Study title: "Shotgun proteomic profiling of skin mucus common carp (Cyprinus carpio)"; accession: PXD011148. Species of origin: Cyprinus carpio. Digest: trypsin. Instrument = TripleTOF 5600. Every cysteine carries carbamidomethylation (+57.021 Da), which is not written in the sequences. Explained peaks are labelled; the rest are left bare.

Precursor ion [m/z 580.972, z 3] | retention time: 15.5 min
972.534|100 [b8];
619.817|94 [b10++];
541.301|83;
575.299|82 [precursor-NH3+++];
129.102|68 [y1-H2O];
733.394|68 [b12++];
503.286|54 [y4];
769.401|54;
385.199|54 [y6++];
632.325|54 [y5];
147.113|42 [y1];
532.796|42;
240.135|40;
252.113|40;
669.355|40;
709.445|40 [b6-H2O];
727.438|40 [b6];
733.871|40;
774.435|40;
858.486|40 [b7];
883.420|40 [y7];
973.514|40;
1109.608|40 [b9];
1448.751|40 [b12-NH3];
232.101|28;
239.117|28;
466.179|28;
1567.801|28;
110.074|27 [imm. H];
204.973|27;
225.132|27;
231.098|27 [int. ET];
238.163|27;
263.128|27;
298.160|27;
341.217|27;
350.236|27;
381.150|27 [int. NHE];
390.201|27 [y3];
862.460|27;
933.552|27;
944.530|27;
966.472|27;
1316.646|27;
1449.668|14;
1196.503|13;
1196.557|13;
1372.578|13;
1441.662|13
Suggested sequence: VKRLETMNHELNEK
Match confidence: confident, 99%
Matched intensity: 51% | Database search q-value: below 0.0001 | Observed mass: 1739.894 Da